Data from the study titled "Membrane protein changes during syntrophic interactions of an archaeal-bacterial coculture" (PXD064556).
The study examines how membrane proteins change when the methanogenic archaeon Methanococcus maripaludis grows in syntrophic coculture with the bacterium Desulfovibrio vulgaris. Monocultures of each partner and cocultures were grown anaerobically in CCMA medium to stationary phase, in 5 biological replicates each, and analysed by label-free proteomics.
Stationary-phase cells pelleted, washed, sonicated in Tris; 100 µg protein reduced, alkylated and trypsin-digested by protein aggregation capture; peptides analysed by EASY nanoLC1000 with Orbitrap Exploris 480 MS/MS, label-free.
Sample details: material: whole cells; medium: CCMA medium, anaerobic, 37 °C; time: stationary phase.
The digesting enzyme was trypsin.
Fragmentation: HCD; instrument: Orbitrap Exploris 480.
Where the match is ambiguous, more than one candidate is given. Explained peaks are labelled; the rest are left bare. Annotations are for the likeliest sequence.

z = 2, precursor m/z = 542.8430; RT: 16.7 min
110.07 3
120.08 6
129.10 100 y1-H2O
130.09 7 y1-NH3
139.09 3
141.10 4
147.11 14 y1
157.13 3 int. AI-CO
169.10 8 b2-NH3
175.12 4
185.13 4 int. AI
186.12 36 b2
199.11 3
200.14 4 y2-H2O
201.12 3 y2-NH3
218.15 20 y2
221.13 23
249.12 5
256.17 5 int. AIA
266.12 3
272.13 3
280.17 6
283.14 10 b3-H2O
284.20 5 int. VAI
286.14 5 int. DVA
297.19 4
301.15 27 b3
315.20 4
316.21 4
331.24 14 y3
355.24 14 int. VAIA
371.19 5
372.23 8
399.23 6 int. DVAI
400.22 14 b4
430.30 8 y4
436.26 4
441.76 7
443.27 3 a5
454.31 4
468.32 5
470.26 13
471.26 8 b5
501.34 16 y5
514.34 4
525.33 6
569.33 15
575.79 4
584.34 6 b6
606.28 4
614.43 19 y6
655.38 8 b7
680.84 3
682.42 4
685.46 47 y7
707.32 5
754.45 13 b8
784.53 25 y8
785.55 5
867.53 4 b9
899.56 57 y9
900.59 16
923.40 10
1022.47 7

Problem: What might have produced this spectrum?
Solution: GKDVAIAVIAK (confidence 99%)
Likely also present: TFEVKVTDTSGDEAK/3 at m/z 542.94, with b2 = 249.12; y6 = 606.28; y7 = 707.32; y9 = 923.40; y10 = 1022.47